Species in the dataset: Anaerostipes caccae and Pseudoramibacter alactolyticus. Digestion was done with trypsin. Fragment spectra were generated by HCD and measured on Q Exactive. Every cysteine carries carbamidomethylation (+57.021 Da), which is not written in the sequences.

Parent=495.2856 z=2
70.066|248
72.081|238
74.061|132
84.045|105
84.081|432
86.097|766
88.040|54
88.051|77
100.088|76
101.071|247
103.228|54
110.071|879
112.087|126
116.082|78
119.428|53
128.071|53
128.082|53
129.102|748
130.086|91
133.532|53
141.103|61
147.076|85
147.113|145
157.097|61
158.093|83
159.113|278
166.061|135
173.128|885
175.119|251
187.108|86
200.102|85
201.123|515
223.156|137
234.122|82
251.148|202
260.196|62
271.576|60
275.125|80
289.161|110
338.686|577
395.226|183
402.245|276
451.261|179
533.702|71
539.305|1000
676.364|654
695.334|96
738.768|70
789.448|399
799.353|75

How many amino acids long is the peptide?
Length: 8 residues.

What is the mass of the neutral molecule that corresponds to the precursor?
The calculation (m/z − 1.00728) × 2 returns 988.557 Da.

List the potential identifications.
TVIHHINR (confidence 0.99)

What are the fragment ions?
- 72.08: immonium V
- 74.06: a1
- 86.10: immonium L/I
- 110.07: immonium H
- 112.09: immonium R-NH3
- 158.09: y1-NH3
- 173.13: a2
- 175.12: y1
- 201.12: b2
- 223.16: internal IH-CO
- 251.15: internal IH
- 275.13: internal HH
- 289.16: y2
- 338.69: y5 2+
- 395.23: y6 2+
- 402.25: y3
- 451.26: b4
- 539.31: y4
- 676.36: y5
- 789.45: y6

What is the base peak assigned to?
The signal at m/z 539.305 is annotated y4: the last 4 residues (HINR), charge 1+.

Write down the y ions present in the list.
y1, y2, y3, y4, y5 and y6.